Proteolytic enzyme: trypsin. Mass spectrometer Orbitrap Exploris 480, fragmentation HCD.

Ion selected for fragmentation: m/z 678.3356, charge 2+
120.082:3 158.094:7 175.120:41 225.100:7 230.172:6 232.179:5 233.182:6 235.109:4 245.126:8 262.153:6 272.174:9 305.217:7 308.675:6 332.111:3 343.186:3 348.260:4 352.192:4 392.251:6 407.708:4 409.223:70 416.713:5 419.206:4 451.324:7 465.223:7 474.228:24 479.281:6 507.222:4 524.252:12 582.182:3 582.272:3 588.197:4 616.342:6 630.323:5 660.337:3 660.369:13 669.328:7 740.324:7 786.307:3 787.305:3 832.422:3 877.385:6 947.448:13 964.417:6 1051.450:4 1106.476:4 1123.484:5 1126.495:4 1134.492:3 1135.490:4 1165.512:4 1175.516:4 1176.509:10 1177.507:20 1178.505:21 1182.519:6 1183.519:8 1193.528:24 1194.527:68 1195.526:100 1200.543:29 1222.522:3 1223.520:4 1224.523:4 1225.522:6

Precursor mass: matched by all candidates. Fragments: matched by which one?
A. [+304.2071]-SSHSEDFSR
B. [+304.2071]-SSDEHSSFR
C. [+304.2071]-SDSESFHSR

Answer A: [+304.2071]-SSHSEDFSR. Counting the matched b and y ions gives 15 for A, 8 for B and 4 for C.

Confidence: very strong
Labelled peaks:
imm(F)	120.082
y1-NH3+	158.094
y1+	175.120
y2-NH3+	245.126
y2+	262.153
tag ion	305.217
internal-SED	332.111
b4-H2O++	343.186
b4++	352.192
b1+	392.251
b5-H2O++	407.708
y3+	409.223
b5++	416.713
b6-H2O++	465.223
b6++	474.228
b2+	479.281
y4-NH3+	507.222
y4+	524.252
b8-H2O++	582.272
b3+	616.342
precursor-H2O++	669.328
y6+	740.324
b5+	832.422
y7+	877.385
b6+	947.448
y8+	964.417